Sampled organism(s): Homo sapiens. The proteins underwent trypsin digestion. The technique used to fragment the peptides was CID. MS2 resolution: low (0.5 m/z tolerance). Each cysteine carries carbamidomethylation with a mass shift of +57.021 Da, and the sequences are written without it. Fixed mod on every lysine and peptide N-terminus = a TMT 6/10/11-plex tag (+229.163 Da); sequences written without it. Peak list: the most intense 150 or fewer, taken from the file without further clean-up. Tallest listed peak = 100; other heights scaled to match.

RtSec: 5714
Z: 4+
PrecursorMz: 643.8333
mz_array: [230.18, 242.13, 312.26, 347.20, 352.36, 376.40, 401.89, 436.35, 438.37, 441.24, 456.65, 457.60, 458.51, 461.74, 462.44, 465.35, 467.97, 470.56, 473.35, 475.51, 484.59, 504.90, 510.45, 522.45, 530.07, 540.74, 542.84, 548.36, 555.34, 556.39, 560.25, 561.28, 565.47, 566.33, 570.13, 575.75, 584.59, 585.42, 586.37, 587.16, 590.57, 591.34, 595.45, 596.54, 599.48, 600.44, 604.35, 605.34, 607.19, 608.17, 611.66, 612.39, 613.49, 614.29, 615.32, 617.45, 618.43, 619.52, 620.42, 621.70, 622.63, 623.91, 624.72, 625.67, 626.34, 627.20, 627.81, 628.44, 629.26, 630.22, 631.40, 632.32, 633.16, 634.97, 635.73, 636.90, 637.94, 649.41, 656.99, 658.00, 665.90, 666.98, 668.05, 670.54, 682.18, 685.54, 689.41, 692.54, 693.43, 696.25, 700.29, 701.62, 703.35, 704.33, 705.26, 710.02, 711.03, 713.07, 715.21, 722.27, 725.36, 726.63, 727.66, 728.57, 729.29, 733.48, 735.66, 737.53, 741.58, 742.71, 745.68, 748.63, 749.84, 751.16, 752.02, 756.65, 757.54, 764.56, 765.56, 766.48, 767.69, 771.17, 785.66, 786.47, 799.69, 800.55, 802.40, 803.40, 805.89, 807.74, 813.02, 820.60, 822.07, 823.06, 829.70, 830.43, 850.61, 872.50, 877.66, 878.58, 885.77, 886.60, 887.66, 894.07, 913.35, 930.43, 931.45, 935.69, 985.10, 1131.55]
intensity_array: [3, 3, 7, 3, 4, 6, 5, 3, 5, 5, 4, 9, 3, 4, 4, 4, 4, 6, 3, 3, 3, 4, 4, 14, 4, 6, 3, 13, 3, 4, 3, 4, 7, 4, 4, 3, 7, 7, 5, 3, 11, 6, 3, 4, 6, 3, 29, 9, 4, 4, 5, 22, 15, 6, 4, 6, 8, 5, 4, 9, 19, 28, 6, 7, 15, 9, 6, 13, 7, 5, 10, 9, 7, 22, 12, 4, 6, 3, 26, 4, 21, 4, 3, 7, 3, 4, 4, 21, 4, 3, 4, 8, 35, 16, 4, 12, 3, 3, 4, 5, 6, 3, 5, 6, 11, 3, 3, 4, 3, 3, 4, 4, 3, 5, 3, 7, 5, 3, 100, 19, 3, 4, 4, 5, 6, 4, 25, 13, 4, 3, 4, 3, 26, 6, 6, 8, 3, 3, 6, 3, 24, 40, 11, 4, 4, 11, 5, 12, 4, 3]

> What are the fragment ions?
312.26: y2 | 441.24: y3 | 604.35: y4 | 703.35: y5 | 802.40: y6 | 930.43: y7 | 621.70: y10^2 | 649.41: b3 | 786.47: b4 | 622.63: b8^2 | 701.62: b10^2 | 822.07: b12^2 | 935.69: b14^2 | 631.40: b3-18 | 692.54: b10-18^2 | 522.45: b6^2 or y8^2 | 765.56: y13^2 or b11^2 | 605.34: y4 13C | 704.33: y5 13C | 803.40: y6 13C | 931.45: y7 13C

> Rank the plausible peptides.
YQQHQESLSAQLQVVYEHR (very high)

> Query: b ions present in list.
b3, b4, b8, b10, b12 and b14.

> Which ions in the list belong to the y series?
y2, y3, y4, y5, y6, y7 and y10.